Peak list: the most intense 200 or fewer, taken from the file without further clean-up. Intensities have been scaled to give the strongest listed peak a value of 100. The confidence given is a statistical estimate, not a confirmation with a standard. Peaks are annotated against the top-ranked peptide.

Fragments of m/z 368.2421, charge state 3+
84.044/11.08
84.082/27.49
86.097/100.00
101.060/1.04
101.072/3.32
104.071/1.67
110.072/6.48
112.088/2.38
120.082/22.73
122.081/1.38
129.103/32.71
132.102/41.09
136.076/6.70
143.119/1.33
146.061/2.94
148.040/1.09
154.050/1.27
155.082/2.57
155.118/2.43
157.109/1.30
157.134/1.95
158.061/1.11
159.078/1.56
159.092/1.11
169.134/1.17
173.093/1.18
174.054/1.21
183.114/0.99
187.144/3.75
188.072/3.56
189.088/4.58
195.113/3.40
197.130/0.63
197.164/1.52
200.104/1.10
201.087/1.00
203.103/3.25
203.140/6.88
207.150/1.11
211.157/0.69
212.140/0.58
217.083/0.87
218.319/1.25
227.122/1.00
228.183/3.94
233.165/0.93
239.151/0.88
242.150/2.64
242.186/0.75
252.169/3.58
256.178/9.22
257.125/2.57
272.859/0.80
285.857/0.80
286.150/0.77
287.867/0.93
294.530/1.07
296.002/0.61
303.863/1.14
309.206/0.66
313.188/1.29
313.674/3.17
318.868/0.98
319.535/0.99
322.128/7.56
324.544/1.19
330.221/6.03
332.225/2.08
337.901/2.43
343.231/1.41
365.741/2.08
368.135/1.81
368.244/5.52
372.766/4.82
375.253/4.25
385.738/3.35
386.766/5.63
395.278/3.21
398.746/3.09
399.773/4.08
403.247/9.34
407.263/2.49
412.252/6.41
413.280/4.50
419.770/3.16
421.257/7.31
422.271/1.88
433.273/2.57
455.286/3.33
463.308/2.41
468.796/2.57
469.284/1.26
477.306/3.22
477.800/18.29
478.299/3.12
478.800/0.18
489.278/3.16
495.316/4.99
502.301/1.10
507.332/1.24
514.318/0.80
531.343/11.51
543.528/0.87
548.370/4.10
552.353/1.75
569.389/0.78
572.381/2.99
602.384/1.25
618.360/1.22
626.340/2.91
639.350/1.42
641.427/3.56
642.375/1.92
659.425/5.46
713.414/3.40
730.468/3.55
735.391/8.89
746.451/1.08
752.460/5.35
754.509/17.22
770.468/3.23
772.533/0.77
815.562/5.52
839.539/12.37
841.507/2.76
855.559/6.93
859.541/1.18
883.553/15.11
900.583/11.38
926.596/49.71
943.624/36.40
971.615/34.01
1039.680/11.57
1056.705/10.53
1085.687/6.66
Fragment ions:
86.097	immonium L/I
132.102	y1
943.624	a8
971.615	b8
84.082	immonium K-NH3
120.082	immonium F
477.800	b8-NH3(2+)
754.509	b6-H2O
883.553	b7-NH3
531.343	b4
900.583	b7
84.044	immonium Q-NH3
403.247	b3
256.178	b2
203.140	y2
330.221	b5(2+)
386.766	b6(2+)
368.244	parent(3+)
375.253	a3
228.183	a2
641.427	b5-H2O
101.072	immonium Q
477.306	b8-H2O(2+)
478.299	b8-NH3(2+) M+1
572.381	y5
242.150	internal IQ
112.088	immonium R-NH3
313.188	y3-H2O
200.104	internal QA
239.151	b2-NH3
514.318	b4-NH3
242.186	internal KI
478.800	b8-NH3(2+) M+2
Best candidate: RVFKKIQAL [very strong, 99%]
Molecular formula: C52H91N15O11
Calculated monoisotopic mass: 1101.7022 Da
Mass error: +2.0 ppm
Intensity explained: 54%
Bonds covered: 7 of 8
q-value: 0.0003
From protein: Phosphatidylinositol 4-phosphate 5-kinase type-1 beta (PIP5K1B, O14986)
Position in protein: 394-402
Species: Homo sapiens
Order not fixed by the main ion series: R1-V2

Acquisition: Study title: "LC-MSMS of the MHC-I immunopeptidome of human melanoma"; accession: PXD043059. The sample analysed here came from Homo sapiens. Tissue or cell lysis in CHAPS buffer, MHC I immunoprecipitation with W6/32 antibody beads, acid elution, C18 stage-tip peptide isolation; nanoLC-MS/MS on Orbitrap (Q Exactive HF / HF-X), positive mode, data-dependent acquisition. The sample: extract: MHC class I immunoprecipitated peptides. Data were acquired on peptides that had not been treated with a protease.